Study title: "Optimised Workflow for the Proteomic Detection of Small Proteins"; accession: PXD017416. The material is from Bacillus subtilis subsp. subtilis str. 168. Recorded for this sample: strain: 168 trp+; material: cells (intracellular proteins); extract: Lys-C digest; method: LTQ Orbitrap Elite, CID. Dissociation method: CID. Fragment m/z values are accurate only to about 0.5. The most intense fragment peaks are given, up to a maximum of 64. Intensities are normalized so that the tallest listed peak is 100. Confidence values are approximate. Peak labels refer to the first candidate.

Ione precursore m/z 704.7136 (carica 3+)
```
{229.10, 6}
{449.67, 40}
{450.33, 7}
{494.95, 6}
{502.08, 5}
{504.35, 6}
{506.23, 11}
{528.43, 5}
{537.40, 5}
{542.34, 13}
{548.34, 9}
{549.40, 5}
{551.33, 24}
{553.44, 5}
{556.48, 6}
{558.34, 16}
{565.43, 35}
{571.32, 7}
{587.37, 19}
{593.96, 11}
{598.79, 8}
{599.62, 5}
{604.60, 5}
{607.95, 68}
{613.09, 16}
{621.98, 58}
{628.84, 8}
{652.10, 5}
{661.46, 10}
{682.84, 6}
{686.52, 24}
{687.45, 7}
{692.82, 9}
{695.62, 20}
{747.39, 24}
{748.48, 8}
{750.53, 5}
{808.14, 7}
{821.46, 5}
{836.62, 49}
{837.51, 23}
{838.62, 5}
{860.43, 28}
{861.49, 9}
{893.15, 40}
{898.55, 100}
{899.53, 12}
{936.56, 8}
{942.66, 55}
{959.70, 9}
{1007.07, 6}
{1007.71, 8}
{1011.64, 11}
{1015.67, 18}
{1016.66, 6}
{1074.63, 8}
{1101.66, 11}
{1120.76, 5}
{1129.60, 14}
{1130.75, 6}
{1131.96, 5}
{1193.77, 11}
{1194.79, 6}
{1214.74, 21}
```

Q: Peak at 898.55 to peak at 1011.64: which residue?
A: The match is leucine or isoleucine (L/I): gap 113.09, residue mass 113.08.

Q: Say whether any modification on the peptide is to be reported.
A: Yes. The peptide carries the following: carbamidomethylation on C6.

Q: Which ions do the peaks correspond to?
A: y6 at 686.52, y8 at 898.55, y8 2+ at 449.67, y9 at 1011.64, y9 2+ at 506.23, y14 2+ at 808.14, y15 2+ at 836.62, y15 3+ at 558.34, y16 2+ at 893.15, y17 2+ at 942.66, y17 3+ at 628.84, y18 2+ at 1007.07, b2 at 229.10, b9 2+ at 494.95, b10 at 1101.66, b10 2+ at 551.33, b11 at 1214.74, b11 2+ at 607.95, y5-H2O at 571.32, y11-H2O at 1193.77, b10-H2O 2+ at 542.34, b11-H2O 2+ at 598.79, y6 13C at 687.45, y8 13C at 899.53, y11-H2O 13C at 1194.79

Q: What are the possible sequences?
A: VEVIGC[+57.0215]SRSLLPDPVETLK [99%]